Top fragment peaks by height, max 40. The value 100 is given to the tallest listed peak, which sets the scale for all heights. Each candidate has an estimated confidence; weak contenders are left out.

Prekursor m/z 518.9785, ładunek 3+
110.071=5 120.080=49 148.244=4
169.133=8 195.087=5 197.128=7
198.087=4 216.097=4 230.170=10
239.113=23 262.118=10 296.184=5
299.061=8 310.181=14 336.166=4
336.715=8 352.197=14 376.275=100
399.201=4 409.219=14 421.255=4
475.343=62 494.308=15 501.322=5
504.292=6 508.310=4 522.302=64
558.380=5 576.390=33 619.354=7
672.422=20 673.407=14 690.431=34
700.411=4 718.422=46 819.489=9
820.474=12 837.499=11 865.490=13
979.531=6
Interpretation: THLGLPVFNTVK(tmt)
Estimated confidence: confident
Next best: none in contention
Precursor error: +0.3 ppm
Share of listed intensity explained: 95%
Cleavages seen: 10 of 11
Residues whose order the peaks leave open: T1-H2
Fragment annotation:
110.071=5(imm H) 120.080=49(imm F) 148.244=4(none)
169.133=8(int. PV-CO) 195.087=5(none) 197.128=7(int. PV)
198.087=4(int. NT-H2O) 216.097=4(int. NT) 230.170=10(intact tag)
239.113=23(b2) 262.118=10(int. FN) 296.184=5(none)
299.061=8(none) 310.181=14(b6++) 336.166=4(none)
336.715=8(y4-H2O++) 352.197=14(b3) 376.275=100(y1)
399.201=4(none) 409.219=14(b4) 421.255=4(int. HLGL)
475.343=62(y2) 494.308=15(a5) 501.322=5(none)
504.292=6(b5-H2O) 508.310=4(y7-H2O++) 522.302=64(b5)
558.380=5(y3-H2O) 576.390=33(y3) 619.354=7(b6)
672.422=20(y4-H2O) 673.407=14(y4-NH3) 690.431=34(y4)
700.411=4(b7-H2O) 718.422=46(b7) 819.489=9(y5-H2O)
820.474=12(y5-NH3) 837.499=11(y5) 865.490=13(b8)
979.531=6(b9)

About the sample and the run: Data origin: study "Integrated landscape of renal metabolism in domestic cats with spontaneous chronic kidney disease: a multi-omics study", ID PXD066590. The origin of the sample is Felis catus. The sample: material: kidney cortex. The digestion used trypsin. For these measurements the instrument was Orbitrap Fusion Lumos.